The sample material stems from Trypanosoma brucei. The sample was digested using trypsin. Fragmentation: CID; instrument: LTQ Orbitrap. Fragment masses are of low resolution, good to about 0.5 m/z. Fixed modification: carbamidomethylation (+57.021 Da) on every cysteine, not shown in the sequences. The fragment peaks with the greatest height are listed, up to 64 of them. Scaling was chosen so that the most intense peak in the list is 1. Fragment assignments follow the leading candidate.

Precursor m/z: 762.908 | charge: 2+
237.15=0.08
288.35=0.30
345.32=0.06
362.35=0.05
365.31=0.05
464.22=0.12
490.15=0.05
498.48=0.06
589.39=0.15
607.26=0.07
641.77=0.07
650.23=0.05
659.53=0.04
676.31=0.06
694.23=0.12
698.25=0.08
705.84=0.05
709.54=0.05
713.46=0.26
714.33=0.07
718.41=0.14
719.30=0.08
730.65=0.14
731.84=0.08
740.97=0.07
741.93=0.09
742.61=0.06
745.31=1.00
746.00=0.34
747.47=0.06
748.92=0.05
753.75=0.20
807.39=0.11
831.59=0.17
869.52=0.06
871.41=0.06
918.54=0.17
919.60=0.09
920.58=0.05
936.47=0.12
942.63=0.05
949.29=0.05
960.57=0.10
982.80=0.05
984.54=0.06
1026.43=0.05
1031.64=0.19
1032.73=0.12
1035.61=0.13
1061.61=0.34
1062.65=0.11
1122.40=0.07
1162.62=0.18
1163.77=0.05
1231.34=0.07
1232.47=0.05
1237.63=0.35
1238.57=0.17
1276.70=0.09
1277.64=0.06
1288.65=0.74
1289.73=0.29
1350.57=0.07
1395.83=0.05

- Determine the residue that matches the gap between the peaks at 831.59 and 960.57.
  The residue mass of glutamate (E) is 129.04, which matches the gap of 128.98.

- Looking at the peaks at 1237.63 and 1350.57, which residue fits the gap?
  gap=112.94; residue=leucine or isoleucine (L/I); residue mass=113.08

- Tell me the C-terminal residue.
  That is arginine (R).

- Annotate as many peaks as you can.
  237.15 b2; 288.35 y2; 464.22 b5; 490.15 y4; 589.39 y5; 676.31 b7-H2O; 713.46 y13 2+; 718.41 y6; 719.30 y6 isotope; 753.75 precursor-H2O 2+; 807.39 b8; 831.59 y7; 918.54 b9-H2O; 919.60 b9-H2O isotope; 936.47 b9; 942.63 y8-H2O; 960.57 y8; 1035.61 b10; 1061.61 y9; 1062.65 y9 isotope; 1237.63 b12; 1238.57 b12 isotope; 1288.65 y12; 1289.73 y12 isotope; 1350.57 b13

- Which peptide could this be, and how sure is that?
  VHGGITELEVSDIR
How sure: 99%
Other candidates: nothing close

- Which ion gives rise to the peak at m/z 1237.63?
  Ion b12 is the peak at m/z 1237.63: the first 12 residues (VHGGITELEVSD), charge 1+.

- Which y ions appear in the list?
  y2, y4, y5, y6, y7, y8, y9, y12 and y13.

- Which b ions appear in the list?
  b2, b5, b8, b9, b10, b12 and b13.